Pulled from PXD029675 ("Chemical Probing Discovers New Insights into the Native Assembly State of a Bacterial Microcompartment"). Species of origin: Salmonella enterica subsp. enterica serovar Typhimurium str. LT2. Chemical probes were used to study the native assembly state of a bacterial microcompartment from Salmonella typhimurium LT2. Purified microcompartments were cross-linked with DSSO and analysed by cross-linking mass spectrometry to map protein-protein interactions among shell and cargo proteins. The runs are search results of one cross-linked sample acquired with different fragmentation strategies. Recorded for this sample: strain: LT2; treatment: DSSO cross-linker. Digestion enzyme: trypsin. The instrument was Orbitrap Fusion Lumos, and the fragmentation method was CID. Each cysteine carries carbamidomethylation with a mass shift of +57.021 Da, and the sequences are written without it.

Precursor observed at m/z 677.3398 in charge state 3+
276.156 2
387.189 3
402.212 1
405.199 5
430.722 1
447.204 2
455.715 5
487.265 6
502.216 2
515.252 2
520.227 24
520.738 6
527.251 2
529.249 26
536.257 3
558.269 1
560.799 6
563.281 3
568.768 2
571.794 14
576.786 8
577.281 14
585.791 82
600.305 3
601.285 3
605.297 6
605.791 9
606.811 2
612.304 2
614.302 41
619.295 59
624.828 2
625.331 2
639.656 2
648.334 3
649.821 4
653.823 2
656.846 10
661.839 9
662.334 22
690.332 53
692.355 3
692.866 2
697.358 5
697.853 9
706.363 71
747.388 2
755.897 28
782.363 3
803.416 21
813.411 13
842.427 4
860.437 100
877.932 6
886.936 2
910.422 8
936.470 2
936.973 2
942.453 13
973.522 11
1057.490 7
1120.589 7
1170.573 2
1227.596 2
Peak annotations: 860.437 [y8]; 585.791 [b10^2+]; 706.363 [b13^2+]; 619.295 [y5]; 690.332 [y6]; 614.302 [b11^2+]; 755.897 [b14^2+]; 529.249 [b9^2+]; 520.227 [y4]; 662.334 [b12-NH3^2+]; 803.416 [y7]; 577.281 [b10-NH3^2+]; 942.453 [b17^2+]; 813.411 [b15^2+]; 973.522 [y9]; 661.839 [b12-H2O^2+]; 697.853 [b13-NH3^2+]; 605.791 [b11-NH3^2+]; 576.786 [b10-H2O^2+]; 910.422 [b8]; 1120.589 [y10]; 1057.490 [b9]; 877.932 [b16^2+]; 560.799 [y10^2+]; 520.738 [b9-NH3^2+]; 605.297 [b11-H2O^2+]; 487.265 [y9^2+]; 405.199 [y3]; 455.715 [b8^2+]; 697.358 [b13-H2O^2+]; 842.427 [y8-H2O]; 387.189 [y3-H2O]; 601.285 [y5-H2O]; 648.334 [y17^3+]; 782.363 [b7]; 625.331 [y11^2+ 13C]; 936.973 [y16^2+ 13C]; 624.828 [y11^2+]; 747.388 [b14-NH3^2+]; 1170.573 [b10]; 886.936 [y15^2+]; 502.216 [y4-H2O]; 936.470 [y16^2+]; 276.156 [y2]; 447.204 [b8-NH3^2+]; 1227.596 [b11]; 402.212 [y7^2+]; 430.722 [y8^2+]
Best hit: SAVCHNLQFLGLAVDEEK - 99%
Chemical formula: C88H140N24O29S; Precursor mass error: +1.8 ppm; Explained intensity: 93%; Cleavages seen: 14 of 17; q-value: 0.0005; Order not shown by the fragments: C4-L7